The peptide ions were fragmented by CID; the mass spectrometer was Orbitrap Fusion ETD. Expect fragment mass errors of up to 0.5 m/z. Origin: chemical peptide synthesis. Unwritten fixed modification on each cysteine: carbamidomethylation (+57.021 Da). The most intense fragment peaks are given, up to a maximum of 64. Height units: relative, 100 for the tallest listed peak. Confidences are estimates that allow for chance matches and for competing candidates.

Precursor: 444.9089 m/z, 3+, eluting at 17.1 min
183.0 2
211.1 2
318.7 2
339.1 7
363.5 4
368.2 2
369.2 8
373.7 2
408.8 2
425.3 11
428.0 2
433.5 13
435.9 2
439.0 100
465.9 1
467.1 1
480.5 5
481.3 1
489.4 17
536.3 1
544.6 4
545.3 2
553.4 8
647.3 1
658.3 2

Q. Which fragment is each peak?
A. y5++ 318.7; y7++ 425.3; y8++ 489.4; y9++ 553.4; b3-NH3+ 339.1; p-H2O+++ 439.0

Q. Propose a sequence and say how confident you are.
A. QVQQNVHNPIR (very strong, 99%)

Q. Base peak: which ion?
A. m/z 439.0 is assigned as p-H2O+++, that is, the whole peptide after loss of water.

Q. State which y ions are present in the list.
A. y5, y7, y8 and y9.

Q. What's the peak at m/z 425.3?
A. That's y7++ at m/z 425.3, in other words the last 7 residues (NVHNPIR), charge 2+.